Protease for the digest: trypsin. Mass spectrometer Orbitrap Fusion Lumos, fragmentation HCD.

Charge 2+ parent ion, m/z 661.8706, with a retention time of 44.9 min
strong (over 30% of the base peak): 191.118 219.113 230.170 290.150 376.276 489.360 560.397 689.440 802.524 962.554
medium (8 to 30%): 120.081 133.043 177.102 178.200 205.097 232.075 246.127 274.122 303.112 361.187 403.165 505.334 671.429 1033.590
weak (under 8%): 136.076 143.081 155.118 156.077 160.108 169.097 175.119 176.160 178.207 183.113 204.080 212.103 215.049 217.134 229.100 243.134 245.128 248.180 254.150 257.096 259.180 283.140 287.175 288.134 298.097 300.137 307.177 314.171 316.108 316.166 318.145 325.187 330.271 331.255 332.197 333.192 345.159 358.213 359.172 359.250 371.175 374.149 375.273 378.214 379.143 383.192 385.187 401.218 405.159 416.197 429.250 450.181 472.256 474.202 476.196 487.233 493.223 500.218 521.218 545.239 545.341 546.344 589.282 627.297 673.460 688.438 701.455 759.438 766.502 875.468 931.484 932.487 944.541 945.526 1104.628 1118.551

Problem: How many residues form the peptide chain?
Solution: Residues: 10.

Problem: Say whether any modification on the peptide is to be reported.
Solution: Yes. To be listed: carbamidomethylation on C5 and a TMT 6/10/11-plex tag on K10.

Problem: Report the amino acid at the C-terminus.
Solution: The residue is lysine (K).

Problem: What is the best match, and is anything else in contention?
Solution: AFAAC[+57.0215]LEAIK[+229.1629]
Match confidence: 0.99

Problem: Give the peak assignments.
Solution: 120.08 [Imm-F], 133.04 [Imm-C(cam)], 143.08 [int(AA)], 191.12 [a2], 204.08 [int(AC[+57.0215]-CO)], 219.11 [b2], 230.17 [intact tag], 232.08 [int(AC[+57.0215])], 243.13 [int(LE)], 246.13 [int(C[+57.0215]L-CO)], 274.12 [int(C[+57.0215]L)], 290.15 [b3], 303.11 [int(AAC[+57.0215])], 314.17 [int(LEA)], 333.19 [a4], 345.16 [int(AC[+57.0215]L)], 359.25 [y1-NH3], 361.19 [b4], 376.28 [y1], 403.17 [int(C[+57.0215]LE)], 416.20 [int(AAC[+57.0215]L)], 450.18 [int(FAAC[+57.0215])], 474.20 [int(AC[+57.0215]LE)], 489.36 [y2], 493.22 [a5], 521.22 [b5], 560.40 [y3], 671.43 [y4-H2O], 689.44 [y4], 802.52 [y5], 944.54 [y6-H2O], 945.53 [y6-NH3], 962.55 [y6], 1033.59 [y7], 1104.63 [y8]

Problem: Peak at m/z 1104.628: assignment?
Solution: m/z 1104.628, ion y8, the last 8 residues (AACLEAIK), charge 1+.